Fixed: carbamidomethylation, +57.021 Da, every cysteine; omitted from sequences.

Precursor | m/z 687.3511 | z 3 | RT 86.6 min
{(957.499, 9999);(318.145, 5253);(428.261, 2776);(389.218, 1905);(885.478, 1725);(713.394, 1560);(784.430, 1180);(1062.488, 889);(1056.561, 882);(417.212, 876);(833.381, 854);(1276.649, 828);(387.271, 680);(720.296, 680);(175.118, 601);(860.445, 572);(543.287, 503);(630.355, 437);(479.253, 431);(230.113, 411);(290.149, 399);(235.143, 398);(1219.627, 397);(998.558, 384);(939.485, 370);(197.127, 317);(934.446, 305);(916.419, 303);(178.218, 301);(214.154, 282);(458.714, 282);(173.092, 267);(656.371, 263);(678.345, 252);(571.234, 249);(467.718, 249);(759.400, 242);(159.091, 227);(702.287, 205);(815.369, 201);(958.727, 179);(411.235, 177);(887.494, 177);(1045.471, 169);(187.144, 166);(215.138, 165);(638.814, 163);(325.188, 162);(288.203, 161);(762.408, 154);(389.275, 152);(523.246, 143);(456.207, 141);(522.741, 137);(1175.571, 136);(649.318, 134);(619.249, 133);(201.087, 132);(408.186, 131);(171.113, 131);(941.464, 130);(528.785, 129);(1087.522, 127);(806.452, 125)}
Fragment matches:
* 175.118 = y1
* 230.113 = internal TAG
* 408.186 = b8-H2O++
* 411.235 = y4-NH3
* 428.261 = y4
* 458.714 = b9-H2O++
* 467.718 = b9++
* 522.741 = b10-H2O++
* 523.246 = b10-H2O++ 13C
* 543.287 = y5
* 619.249 = b6
* 638.814 = b12++
* 656.371 = y6
* 702.287 = b7-H2O
* 713.394 = y7
* 720.296 = b7
* 784.430 = y8
* 815.369 = b8-H2O
* 833.381 = b8
* 885.478 = y9
* 916.419 = b9-H2O
* 998.558 = y10
* 1062.488 = b10
* 1175.571 = b11
Sequences that fit: {"KACGDSTLTQITAGLDPVGR": "99%"}
Calculated monoisotopic mass: 2059.0368 Da
Mass error: -2.6 ppm
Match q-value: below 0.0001
Species: Homo sapiens
Measured neutral mass: 2059.031 Da
Order taken from the database: K1-S6, P17-G19

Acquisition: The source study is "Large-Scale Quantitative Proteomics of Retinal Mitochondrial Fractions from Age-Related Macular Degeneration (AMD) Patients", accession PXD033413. The biological source of the sample is Homo sapiens. Recorded for this sample: material: retinal pigment epithelium, organelle-enriched fraction; clinical group: no AMD (Minnesota Grading System stage 1). Digest: trypsin. Which instrument? Orbitrap Fusion Lumos.